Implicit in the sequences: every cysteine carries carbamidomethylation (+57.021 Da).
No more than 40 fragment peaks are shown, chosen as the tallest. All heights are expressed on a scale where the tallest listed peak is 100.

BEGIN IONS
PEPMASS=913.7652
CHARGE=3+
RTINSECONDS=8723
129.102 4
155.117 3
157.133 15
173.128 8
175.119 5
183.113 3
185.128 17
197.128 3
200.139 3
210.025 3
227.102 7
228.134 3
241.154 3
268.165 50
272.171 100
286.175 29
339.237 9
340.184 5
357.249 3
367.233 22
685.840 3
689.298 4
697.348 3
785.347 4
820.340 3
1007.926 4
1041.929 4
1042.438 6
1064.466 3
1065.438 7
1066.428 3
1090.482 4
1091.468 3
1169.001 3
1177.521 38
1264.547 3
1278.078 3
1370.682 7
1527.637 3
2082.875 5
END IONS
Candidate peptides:
- ALTVPELTQQMFDAKNMMAACDPR isolated at M+1	90%
Mods: only the fixed ones
Backbone bonds with an ion: 10 of 23
Measured neutral mass: 2738.274 Da (M+1 peak)
Fragment matches:
157.133 a2
175.119 y1
185.128 b2
197.128 internal-VP
200.139 internal-AK
227.102 internal-PE
268.165 b3-H2O
272.171 y2
286.175 b3
340.184 internal-PEL
367.233 b4-H2O
689.298 y6
697.348 internal-PELTQQ
820.340 y7
1007.926 y17++
1064.466 y18++
1169.001 y20-NH3++
1177.521 y20++
1264.547 y11

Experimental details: Derived from Homo sapiens. UPS1 standard protein mixture spiked at 100, 300 or 600 fmol; shotgun LC-MS/MS on a Q Exactive. The sample: material: UPS1 protein standard spike-in; dose: 300 fmol UPS1; method: Q Exactive shotgun LC-MS/MS. The peptides come from proteins digested with trypsin. The method of fragmentation was HCD.